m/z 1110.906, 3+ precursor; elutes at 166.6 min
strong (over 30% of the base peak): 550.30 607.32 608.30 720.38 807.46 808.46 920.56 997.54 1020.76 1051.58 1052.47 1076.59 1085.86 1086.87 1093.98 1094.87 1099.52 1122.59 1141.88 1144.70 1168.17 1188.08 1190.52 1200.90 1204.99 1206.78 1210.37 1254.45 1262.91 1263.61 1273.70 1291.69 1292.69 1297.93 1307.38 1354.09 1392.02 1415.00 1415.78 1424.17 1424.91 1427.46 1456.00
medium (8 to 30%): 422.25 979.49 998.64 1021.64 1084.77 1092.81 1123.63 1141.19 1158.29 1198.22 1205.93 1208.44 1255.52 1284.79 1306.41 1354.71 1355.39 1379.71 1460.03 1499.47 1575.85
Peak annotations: 422.25 [y4], 550.30 [y6 +AG], 607.32 [y7 +G], 720.38 [y8 +L], 807.46 [y9 +S], 920.56 [y10 +L], 1051.58 [y11 +M], 1122.59 [y12 +A], 1020.76 [y21 2+], 1093.98 [y22 2+ +F], 1424.17 [y28 2+], 997.54 [b11], 1144.70 [b12 +F], 1291.69 [b13 +F], 1262.91 [b25 2+], 1306.41 [b26 2+ +S], 979.49 [b11-H2O], 1273.70 [b13-H2O], 608.30 [y7 13C], 808.46 [y9 13C], 998.64 [b11 13C], 1052.47 [y11 13C], 1123.63 [y12 13C], 1292.69 [b13 13C]
Proposed peptide: ALASAAPSQSIFFSPVSISM[+15.9949]SLAMLSLGAGSSTK
Reliability: 90%
Modified residues: oxidation on M20
Molecular formula: C146H240N36O48S2
Monoisotopic mass: 3329.6887 Da
Explained intensity: 42%
Bond coverage: 12 of 33
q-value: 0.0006
Protein match: Plasma serine protease inhibitor (SERPINA5, P05154)
Observed mass: 3329.696 Da
Stretches of unproven order: A1-A6, P7-I11, S14-L22, A29-G30, S31-K34

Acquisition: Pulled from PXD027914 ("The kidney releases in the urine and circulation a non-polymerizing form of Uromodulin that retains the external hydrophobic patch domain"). The biological material was derived from Homo sapiens. Recorded for this sample: method: Orbitrap Fusion Lumos, trypsin digest, CID. Digestion enzyme: trypsin. Dissociation method: CID. Expect fragment mass errors of up to 0.5 m/z.